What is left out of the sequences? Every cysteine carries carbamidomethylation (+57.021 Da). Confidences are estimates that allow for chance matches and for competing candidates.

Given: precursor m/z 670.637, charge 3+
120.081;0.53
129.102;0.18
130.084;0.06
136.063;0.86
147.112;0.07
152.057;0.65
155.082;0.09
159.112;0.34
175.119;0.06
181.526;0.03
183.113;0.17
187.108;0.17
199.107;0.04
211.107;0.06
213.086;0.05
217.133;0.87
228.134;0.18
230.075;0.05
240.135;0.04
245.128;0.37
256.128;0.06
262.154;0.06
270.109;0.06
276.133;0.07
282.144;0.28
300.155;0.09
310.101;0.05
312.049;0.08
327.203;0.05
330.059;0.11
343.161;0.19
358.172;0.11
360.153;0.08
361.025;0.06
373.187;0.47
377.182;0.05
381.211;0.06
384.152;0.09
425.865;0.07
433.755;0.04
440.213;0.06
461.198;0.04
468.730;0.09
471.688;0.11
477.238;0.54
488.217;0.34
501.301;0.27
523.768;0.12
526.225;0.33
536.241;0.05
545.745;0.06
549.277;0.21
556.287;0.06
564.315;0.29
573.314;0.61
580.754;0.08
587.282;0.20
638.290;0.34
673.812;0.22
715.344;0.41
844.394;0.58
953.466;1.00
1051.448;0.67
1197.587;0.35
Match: LNDPFQPFPGNDS[+79.9663]PKEK 0.99
Modifications: phosphorylation on S13 | Molecular formula: C87H129N22O31P | Explained intensity: 41% | Bonds covered: 8 of 16 | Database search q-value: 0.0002 | Order not shown by the fragments: L1-N2, P7-F8, P9-S13, P14-E16
Labelled peaks:
120.081	Imm-F
129.102	y1-H2O
130.084	y1-NH3
147.112	y1
211.107	b2-NH3
228.134	b2
343.161	b3
360.153	int. DPF
373.187	int. PFQ
384.152	int. PGND
440.213	b4
477.238	y9-H3PO4 2+
501.301	y4
526.225	y9 2+
587.282	b5
715.344	b6
953.466	y9-H3PO4
1051.448	y9
1197.587	y11-H3PO4

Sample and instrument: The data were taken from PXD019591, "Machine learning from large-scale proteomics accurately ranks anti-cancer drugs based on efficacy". The sample was sourced from Homo sapiens. Conditions of this sample: material: cancer cell line. Proteins were cut into peptides with trypsin. Source instrument: Q Exactive Plus.